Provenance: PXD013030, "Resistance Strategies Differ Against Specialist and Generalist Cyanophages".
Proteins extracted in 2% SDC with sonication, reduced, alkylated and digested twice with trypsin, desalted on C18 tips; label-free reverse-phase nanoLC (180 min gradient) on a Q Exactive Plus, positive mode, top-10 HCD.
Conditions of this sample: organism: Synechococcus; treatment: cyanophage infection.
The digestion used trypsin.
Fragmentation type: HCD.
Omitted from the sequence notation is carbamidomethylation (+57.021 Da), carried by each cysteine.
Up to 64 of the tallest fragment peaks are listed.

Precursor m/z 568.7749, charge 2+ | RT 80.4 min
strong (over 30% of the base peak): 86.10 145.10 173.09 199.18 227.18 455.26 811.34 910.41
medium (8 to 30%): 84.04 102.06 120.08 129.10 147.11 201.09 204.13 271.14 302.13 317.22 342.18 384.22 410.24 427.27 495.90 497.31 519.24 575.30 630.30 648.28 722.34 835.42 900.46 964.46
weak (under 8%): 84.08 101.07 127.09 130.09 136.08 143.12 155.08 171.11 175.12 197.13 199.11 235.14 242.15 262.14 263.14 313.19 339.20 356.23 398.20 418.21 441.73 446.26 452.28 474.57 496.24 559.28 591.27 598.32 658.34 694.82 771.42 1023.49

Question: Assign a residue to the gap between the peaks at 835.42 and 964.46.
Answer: The spacing comes out at 129.04. That corresponds to glutamate (E), residue mass 129.04.

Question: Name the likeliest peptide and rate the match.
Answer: TAELM[+15.9949]EELGK
Confidence: fairly high, 90%
Alternatives: nothing close

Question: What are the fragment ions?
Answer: {"imm. L/I": 86.10, "a2+": 145.10, "b2+": 173.09, "y8+": 964.46, "y7+": 835.42, "y2+": 204.13, "b3+": 302.13, "y6+": 722.34, "y8-CH4SO+": 900.46, "y1-H2O+": 129.10, "y1+": 147.11, "y3+": 317.22, "imm. E": 102.06, "y5+": 575.30, "imm. E-H2O": 84.04, "y7-CH4SO+": 771.42, "y7++": 418.21, "imm. K-NH3": 84.08, "b2-H2O+": 155.08, "y6-CH4SO+": 658.34, "y1-NH3+": 130.09, "y4+": 446.26}
Likely co-fragmented peptide: IIVYEGAEDK/2 at m/z 568.80, with b2+ 227.18, y2+ 262.14, y5+ 519.24, y6+ 648.28, y7+ 811.34, y8+ 910.41